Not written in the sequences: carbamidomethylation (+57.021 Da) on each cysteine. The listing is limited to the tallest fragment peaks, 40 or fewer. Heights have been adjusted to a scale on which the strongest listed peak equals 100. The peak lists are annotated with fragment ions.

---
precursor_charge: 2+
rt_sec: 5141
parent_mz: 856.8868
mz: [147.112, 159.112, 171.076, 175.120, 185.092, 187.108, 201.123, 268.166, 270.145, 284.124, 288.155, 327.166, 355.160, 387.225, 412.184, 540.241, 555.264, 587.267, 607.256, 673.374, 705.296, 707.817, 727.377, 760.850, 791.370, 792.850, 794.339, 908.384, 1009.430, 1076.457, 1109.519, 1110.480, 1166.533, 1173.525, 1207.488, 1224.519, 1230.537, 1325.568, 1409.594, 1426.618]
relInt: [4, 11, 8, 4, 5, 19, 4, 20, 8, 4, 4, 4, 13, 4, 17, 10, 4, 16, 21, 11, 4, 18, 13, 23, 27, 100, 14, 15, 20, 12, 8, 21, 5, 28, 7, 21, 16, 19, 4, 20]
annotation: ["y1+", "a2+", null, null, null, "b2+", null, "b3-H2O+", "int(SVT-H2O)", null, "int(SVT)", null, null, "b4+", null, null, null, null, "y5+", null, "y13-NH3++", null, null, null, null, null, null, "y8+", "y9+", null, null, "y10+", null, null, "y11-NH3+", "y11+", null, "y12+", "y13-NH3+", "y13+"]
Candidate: VSVTTNTTDSVSDEEK isolated at M+1
Certainty: 0.90
Chemical formula: C68H114N18O33
Calculated monoisotopic mass: 1710.7796 Da
Matched intensity: 38%
Backbone bonds with an ion: 9 of 15
From protein: Dual E2 ubiquitin-conjugating enzyme/E3 ubiquitin-protein ligase BIRC6 (BIRC6, Q9NR09)
Protein positions: 2944-2959
Species: Homo sapiens
Precursor neutral mass: 1711.759 Da (M+1 peak)
Residues whose order the peaks leave open: V1-S2, D9-V11, S12-E15

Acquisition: The material is from Homo sapiens. Conditions of this sample: fraction: 04. enzyme=trypsin. Peptide fragmentation: HCD.